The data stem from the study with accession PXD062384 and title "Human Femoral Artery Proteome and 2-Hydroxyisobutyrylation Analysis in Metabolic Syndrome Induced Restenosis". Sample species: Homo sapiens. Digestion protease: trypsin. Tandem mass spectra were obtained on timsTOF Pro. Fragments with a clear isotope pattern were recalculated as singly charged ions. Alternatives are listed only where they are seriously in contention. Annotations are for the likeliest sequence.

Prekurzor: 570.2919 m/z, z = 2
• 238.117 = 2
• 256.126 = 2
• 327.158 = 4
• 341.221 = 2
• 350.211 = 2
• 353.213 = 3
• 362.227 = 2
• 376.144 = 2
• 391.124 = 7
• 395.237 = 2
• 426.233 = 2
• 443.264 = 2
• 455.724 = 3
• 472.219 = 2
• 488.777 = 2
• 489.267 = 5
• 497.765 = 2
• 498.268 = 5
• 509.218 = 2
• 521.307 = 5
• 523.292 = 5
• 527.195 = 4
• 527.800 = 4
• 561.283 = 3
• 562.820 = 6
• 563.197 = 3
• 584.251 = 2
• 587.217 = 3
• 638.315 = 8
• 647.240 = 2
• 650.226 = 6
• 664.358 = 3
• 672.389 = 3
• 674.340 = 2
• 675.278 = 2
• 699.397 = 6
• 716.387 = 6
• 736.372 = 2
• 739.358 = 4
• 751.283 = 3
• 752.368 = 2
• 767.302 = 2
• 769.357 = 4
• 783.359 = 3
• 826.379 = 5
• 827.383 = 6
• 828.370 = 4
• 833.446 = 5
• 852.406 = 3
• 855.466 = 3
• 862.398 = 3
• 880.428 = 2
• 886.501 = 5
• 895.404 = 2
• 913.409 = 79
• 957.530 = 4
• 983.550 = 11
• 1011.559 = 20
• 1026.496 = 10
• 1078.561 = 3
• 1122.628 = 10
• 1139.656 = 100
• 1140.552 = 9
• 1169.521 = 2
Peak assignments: 913.409: y8, 1026.496: y9, 638.315: y5, 826.379: y7, 523.292: y4, 769.357: y6, 561.283: p-H2O 2+, 895.404: y8-H2O
Sequence: LLSGMDYNVK
Chance of being right: 0.99
Mods: none; Elemental formula: C50H82N12O16S; Precursor mass error: +0.0 ppm; Backbone bonds with an ion: 6 of 9; Source protein: Collagen alpha-1(XIV) chain (COL14A1, Q05707); Organism: Homo sapiens; Measured neutral mass: 1138.569 Da; Cleavage: one end was not made by the enzyme